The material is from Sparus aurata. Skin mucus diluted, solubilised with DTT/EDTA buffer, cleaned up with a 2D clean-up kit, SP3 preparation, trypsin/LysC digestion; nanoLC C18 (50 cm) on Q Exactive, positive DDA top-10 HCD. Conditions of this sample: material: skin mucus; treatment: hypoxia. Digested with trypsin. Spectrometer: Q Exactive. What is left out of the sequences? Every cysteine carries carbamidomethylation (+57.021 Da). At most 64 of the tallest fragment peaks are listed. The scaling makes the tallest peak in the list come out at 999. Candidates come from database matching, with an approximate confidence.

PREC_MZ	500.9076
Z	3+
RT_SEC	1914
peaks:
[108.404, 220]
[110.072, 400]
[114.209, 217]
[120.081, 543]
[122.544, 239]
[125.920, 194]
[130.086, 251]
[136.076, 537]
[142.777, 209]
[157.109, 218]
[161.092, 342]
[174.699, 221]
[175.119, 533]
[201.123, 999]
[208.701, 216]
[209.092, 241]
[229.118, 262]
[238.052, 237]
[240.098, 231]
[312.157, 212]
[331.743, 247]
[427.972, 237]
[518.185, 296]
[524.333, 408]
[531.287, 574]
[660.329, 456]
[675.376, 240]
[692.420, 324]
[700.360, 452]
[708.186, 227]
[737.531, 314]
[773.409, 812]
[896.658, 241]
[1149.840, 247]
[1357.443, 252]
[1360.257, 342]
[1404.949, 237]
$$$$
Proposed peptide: unknown
Neutral mass: 1499.701 Da